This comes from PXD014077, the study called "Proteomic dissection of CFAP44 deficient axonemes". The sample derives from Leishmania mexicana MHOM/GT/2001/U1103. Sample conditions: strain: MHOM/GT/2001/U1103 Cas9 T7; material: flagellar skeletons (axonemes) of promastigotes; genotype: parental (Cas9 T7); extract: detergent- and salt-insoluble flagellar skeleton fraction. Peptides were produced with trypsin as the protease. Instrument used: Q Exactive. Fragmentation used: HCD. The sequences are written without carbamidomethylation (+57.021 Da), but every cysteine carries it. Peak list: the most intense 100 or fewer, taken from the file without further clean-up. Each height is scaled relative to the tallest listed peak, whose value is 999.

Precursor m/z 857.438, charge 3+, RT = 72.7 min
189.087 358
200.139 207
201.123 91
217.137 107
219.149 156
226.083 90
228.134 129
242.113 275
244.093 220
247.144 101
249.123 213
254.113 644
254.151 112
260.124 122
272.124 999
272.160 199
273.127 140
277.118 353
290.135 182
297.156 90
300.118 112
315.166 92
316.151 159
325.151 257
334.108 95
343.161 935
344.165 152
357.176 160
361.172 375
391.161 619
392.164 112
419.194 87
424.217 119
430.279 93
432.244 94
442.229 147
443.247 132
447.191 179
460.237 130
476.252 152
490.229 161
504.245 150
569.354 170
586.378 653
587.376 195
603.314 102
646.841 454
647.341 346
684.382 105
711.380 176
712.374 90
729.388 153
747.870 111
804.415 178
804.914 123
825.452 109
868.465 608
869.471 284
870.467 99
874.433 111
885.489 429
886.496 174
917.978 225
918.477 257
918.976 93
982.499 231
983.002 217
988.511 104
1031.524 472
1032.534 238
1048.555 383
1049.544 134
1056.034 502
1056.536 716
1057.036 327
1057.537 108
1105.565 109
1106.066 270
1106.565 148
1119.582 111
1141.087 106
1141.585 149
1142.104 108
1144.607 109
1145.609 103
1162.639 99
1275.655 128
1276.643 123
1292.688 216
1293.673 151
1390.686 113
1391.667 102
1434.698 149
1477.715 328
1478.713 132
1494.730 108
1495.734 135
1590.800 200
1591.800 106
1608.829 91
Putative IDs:
1. TSTAVFENILSDMIYPSDVVGRR - 99%
Modifications: none; Matched intensity: 83%; Protein: 40S ribosomal protein S7 (LMXM_01_0410, E9AJC9); Residues: 120-142; Organism: Leishmania mexicana
Fragment ions:
272.124  b3-H2O
343.161  b4-H2O
1056.536  y18 2+ isotope
586.378  y5
391.161  int. FEN
868.465  y8-NH3
1056.034  y18 2+
1031.524  y9-NH3
646.841  y11 2+
885.489  y8
1048.555  y9
361.172  b4
189.087  b2
277.118  int. FE
647.341  y11 2+ isotope
1477.715  y13-NH3
1057.036  y18 2+ 2nd isotope
869.471  y8-NH3 isotope
242.113  int. STA-H2O
1106.066  y19 2+ isotope
918.477  y16 2+ isotope
1032.534  y9-NH3 isotope
982.499  y17 2+
917.978  y16 2+
244.093  int. EN
983.002  y17 2+ isotope
1292.688  y11
249.123  int. FE-CO
200.139  int. NI-CO
1590.800  y14-NH3
272.160  int. TAV
587.376  y5 isotope
290.135  b3
447.191  int. LSDM
804.415  y14 2+
886.496  y8 isotope
569.354  y5-NH3
490.229  int. VFEN
357.176  int. ENI
316.151  int. LSD
219.149  int. VF-CO
344.165  b4-H2O isotope
504.245  int. FENI
1141.585  y20 2+ isotope
1106.565  y19 2+ 2nd isotope
442.229  b5-H2O
273.127  b3-H2O isotope
1495.734  y13 isotope
443.247  y8 2+
1478.713  y13-NH3 isotope
460.237  b5
228.134  int. NI
1275.655  y11-NH3
804.914  y14 2+ isotope
260.124  int. STA
1390.686  y12-NH3
392.164  int. FEN isotope
300.118  int. PSD
254.151  int. TAV-H2O
747.870  y13 2+
1144.607  y10-NH3
1105.565  y19 2+
1057.537  y18 2+ 3rd isotope
1494.730  y13
1591.800  y14-NH3 isotope
1141.087  y20 2+
684.382  y6-NH3
1145.609  y10-NH3 isotope
247.144  int. VF
870.467  y8-NH3 2nd isotope
334.108  int. SDM
432.244  a5
918.976  y16 2+ 2nd isotope
201.123  int. LS
226.083  int. EN-H2O